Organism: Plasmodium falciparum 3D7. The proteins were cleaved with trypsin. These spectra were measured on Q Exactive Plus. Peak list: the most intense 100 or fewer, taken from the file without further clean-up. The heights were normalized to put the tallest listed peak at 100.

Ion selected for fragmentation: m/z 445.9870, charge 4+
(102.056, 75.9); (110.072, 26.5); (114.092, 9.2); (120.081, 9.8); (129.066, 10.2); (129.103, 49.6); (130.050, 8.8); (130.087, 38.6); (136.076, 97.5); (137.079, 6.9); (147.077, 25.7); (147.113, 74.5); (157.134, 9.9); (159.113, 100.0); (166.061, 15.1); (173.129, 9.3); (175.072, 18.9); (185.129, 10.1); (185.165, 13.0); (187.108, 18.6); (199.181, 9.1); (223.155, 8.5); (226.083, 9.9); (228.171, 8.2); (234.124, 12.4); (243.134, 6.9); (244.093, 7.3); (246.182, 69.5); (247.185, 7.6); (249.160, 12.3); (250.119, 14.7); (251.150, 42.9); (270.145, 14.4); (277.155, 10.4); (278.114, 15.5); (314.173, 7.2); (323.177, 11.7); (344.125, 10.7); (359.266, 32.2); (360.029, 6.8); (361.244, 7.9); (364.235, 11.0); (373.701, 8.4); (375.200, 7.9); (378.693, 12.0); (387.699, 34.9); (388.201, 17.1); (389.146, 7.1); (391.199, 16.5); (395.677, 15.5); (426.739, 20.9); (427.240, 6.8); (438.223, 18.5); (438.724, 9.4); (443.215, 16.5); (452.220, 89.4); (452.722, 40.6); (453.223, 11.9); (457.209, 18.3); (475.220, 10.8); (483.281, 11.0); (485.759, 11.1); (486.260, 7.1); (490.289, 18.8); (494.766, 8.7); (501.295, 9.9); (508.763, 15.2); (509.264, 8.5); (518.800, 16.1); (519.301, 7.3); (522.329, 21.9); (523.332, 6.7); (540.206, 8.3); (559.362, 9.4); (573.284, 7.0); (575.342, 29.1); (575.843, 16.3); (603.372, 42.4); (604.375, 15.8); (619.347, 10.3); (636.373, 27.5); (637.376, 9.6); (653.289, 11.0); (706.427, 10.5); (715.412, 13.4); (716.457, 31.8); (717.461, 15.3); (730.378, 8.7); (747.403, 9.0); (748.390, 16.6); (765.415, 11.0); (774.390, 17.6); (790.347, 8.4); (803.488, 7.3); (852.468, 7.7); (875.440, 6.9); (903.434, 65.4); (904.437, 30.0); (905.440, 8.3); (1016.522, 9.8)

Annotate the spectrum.
y1 147.113
y2 246.182
y3 359.266
y4 522.329
y5 636.373
y6 765.415
b2 251.150
b3 364.235
b4 501.295
b6^2 323.177
b7 774.390
b7^2 387.699
b8 903.434
b8^2 452.220
b9 1016.522
b9^2 508.763
b10^2 573.284
y1-18 129.103
y1-17 130.087
y2-18 228.171
y5-17 619.347
y6-18 747.403
y6-17 748.390
b4-18 483.281
b6-18^2 314.173
b7-18^2 378.693
b8-18^2 443.215
a2 223.155
a8 875.440
EN-18 internal 226.083
EI internal 243.134
EN internal 244.093
YI-28 internal 249.160
NY-28 internal 250.119
YI internal 277.155
NY internal 278.114
NYI internal 391.199
imm(E) 102.056
imm(H) 110.072
imm(Y) 136.076
imm(Y) iso1 137.079
y2 iso1 247.185
b7^2 iso1 388.201
b8^2 iso1 452.722
b8^2 iso2 453.223
b9^2 iso1 509.264
y4 iso1 523.332
y5 iso1 637.376
b8 iso1 904.437
b8 iso2 905.440

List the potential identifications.
1. IHLHGSEEIENYIVK, 0.99

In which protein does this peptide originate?
PhIL1 interacting protein PIP2 (PF3D7_1431100, Q8ILF4), residues 105 to 119.

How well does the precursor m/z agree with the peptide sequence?
Calculated m/z 445.9862 implies an error of +1.9 ppm.